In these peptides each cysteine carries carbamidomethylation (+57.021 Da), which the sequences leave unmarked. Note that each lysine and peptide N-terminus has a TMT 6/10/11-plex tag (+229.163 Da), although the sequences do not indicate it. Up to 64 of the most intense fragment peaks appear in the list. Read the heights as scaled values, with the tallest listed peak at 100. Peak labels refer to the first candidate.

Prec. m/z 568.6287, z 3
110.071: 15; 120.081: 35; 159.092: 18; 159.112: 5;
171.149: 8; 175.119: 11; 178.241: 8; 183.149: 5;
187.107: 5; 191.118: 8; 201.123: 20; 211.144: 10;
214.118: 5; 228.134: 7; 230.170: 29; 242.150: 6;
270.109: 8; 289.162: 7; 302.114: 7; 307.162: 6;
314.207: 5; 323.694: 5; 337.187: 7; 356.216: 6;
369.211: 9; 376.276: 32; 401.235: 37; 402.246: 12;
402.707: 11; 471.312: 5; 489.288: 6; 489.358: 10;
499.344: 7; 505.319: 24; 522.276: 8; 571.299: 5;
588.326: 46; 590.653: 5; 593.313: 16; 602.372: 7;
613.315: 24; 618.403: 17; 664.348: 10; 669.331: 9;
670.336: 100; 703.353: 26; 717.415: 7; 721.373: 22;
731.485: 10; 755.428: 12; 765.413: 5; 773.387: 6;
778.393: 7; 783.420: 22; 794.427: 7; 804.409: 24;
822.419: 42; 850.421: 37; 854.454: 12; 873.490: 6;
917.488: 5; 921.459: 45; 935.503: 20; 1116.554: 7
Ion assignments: 175.119 (y(1)), 289.162 (y(2)), 402.246 (y(3)), 588.326 (y(4)), 703.353 (y(5)), 850.421 (y(6)), 921.459 (y(7)), 401.235 (b(2)), 613.315 (b(4)), 670.336 (b(5)), 783.420 (b(6)), 854.454 (b(7)), 1116.554 (b(9)), 571.299 (y(4)-17), 765.413 (b(6)-18), 755.428 (a(6)), 228.134 (int(IN)), 242.150 (int(GIA)), 270.109 (int(PDG)), 302.114 (int(DW)), 120.081 (F immonium), 159.092 (W immonium), 230.170 (intact tag)
Putative peptide: GNPDGIAFDWINR - near certain
Calculated mass: 1702.8630 Da
Precursor mass error: +0.7 ppm
Backbone bonds with an ion: 10 of 12
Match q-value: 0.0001
Protein match: EGF-like domain-containing protein (LRP2, A0ABI8A380)
Organism: Felis catus
Stretches of unproven order: G1-N2, P3-D4

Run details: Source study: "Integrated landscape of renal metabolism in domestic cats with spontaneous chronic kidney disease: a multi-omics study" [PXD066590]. The sample material stems from Felis catus. Experimental condition: material: kidney medulla. Proteins were proteolysed with trypsin. For these measurements the instrument was Orbitrap Fusion Lumos.